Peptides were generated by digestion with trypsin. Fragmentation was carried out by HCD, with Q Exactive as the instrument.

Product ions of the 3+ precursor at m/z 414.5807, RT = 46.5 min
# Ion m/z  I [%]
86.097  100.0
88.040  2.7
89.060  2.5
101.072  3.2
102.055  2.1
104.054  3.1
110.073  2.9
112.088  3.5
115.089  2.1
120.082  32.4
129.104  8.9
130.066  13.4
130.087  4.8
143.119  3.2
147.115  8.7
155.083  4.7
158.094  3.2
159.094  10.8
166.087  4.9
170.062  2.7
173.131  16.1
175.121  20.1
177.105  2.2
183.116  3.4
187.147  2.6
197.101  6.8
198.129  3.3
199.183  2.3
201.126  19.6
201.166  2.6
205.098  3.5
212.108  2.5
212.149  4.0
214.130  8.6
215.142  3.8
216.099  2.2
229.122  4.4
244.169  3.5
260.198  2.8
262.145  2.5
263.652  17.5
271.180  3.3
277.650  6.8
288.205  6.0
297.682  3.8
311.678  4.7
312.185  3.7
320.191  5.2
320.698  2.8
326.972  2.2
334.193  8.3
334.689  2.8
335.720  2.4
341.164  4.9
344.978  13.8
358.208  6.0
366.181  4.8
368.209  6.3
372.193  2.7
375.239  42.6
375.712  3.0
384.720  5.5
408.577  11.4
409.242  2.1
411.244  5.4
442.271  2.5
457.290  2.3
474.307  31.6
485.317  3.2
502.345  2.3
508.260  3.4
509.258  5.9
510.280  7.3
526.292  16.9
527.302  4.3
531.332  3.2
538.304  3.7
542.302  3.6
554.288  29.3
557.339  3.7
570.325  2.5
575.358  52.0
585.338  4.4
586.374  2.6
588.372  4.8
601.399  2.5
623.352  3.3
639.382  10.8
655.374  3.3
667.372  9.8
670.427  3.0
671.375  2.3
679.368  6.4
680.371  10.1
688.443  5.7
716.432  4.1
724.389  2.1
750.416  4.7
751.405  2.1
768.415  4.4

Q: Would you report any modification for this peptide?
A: No.

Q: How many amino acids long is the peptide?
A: Residue count: 11.

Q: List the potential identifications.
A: GRPGWLTVSLR
Reliability: near certain, 99%

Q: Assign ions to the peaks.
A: 86.097 -> L/I immonium; 575.358 -> y5; 375.239 -> y3; 474.307 -> y4; 554.288 -> b5; 175.121 -> y1; 201.126 -> int TV; 526.292 -> a5; 173.131 -> int TV-CO; 408.577 -> prec-H2O 3+; 159.094 -> W immonium; 639.382 -> a6; 667.372 -> b6; 214.130 -> b2; 334.193 -> b6 2+; 197.101 -> b2-NH3; 277.650 -> b5 2+; 368.209 -> b4; 288.205 -> y2; 358.208 -> y3-NH3; 688.443 -> y6; 384.720 -> b7 2+; 341.164 -> int PGW; 750.416 -> b7-H2O; 155.083 -> int PG; 768.415 -> b7; 215.142 -> int LT; 557.339 -> y5-H2O; 112.088 -> R-NH3 immonium; 183.116 -> int TV-H2O; 271.180 -> y2-NH3; 158.094 -> y1-NH3; 375.712 -> b7-H2O 2+; 670.427 -> y6-H2O; 187.147 -> int LT-CO; 335.720 -> y6-H2O 2+; 457.290 -> y4-NH3; 751.405 -> b7-NH3

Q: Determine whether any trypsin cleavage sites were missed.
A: None.

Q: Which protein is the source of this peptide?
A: Delta(24)-sterol reductase (DHCR24, Q15392), residues 93 to 103.

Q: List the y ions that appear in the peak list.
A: y1, y2, y3, y4, y5 and y6.